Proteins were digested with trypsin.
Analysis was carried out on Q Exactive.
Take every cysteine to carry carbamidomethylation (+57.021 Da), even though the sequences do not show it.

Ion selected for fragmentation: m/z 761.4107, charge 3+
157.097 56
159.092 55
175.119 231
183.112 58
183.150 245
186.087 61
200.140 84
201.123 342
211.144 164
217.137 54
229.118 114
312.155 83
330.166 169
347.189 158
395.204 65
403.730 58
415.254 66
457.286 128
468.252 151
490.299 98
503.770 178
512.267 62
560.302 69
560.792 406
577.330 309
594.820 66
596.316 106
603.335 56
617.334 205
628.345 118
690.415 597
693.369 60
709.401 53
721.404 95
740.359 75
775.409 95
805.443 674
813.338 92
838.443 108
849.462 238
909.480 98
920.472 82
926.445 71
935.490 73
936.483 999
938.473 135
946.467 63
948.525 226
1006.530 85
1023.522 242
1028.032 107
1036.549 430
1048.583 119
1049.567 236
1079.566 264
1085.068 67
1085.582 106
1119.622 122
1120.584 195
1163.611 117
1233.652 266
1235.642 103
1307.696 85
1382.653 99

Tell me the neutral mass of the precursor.
2281.210 Da, calculated as (m/z − 1.00728) × 3.

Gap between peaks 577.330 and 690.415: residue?
A gap of 113.085 fits leucine or isoleucine (L/I), residue mass 113.084.

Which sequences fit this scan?
IPPLRNDIEANIMDLSTITR
Estimated confidence: strong

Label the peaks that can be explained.
| m/z | ion |
|---|---|
| 175.12 | y1+ |
| 183.11 | internal-LS-H2O |
| 183.15 | a2+ |
| 186.09 | internal-AN |
| 201.12 | internal-LS |
| 211.14 | b2+ |
| 229.12 | internal-DI |
| 403.73 | b7++ |
| 415.25 | internal-LSTI |
| 490.30 | y4+ |
| 577.33 | y5+ |
| 596.32 | internal-PLRND |
| 617.33 | b11++ |
| 690.42 | y6+ |
| 693.37 | internal-PPLRND |
| 709.40 | internal-PLRNDI |
| 805.44 | y7+ |
| 936.48 | y8+ |
| 1028.03 | y18-NH3++ |
| 1036.55 | y18++ |
| 1048.58 | b9+ |
| 1049.57 | y9+ |
| 1085.07 | y19++ |
| 1119.62 | b10+ |
| 1163.61 | y10+ |
| 1233.65 | b11+ |
Another precursor seems to contribute: LTDIMVQFQALSR/2 at m/z 761.41, with b3+ 330.17, y6+ 721.40, y7+ 849.46, y8+ 948.53, y9+ 1079.57